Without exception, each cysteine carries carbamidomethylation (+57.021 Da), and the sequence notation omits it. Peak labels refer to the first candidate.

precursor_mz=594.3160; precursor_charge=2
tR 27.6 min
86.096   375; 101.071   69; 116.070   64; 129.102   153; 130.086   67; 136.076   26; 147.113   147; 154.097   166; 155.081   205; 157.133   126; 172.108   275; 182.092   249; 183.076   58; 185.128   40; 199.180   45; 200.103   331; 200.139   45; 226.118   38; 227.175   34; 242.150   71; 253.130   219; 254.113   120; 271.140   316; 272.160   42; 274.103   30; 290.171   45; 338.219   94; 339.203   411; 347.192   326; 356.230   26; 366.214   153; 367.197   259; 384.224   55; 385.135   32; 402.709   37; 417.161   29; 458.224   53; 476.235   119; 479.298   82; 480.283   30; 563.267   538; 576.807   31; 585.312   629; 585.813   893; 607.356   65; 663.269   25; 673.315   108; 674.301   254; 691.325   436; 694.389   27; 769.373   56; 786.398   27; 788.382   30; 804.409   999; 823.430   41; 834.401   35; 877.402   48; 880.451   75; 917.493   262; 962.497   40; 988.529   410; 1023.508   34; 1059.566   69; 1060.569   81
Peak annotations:
147.11,y1
290.17,y2
347.19,y3
476.24,y4
563.27,y5
691.33,y6
804.41,y7
402.71,y7(2+)
917.49,y8
988.53,y9
1059.57,y10
200.10,b2
271.14,b3
384.22,b4
129.10,y1-H2O
130.09,y1-NH3
272.16,y2-H2O
458.22,y4-H2O
673.32,y6-H2O
674.30,y6-NH3
786.40,y7-H2O
182.09,b2-H2O
183.08,b2-NH3
253.13,b3-H2O
254.11,b3-NH3
366.21,b4-H2O
367.20,b4-NH3
479.30,b5-H2O
480.28,b5-NH3
607.36,b6-H2O
694.39,b7-H2O
823.43,b8-H2O
880.45,b9-H2O
1023.51,b10-H2O
101.07,a1
172.11,a2
356.23,a4
585.31,precursor-H2O(2+)
157.13,int AI-CO
185.13,int AI
199.18,int IL-CO
227.18,int IL
242.15,int LQ
274.10,int SEG
417.16,int SEGE(+14.02)
86.10,immonium L/I
585.81,precursor-H2O(2+) M+1
1060.57,y10 M+1
Call: QAAILQSEGE(+14.02)K (highly likely, 90%)
Modifications: methylation on E10
Chemical formula: C50H86N14O19
Monoisotopic mass: 1186.6194 Da
Precursor mass error: -1.6 ppm
Measured neutral mass: 1186.617 Da
Residues the ladder does not order: none

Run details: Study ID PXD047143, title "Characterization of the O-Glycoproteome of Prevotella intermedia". The origin of the sample is Prevotella intermedia ATCC 25611 = DSM 20706. Sample details: strain: ATCC 25611. Digestion of the proteins employed trypsin. Spectra from Orbitrap Fusion Lumos.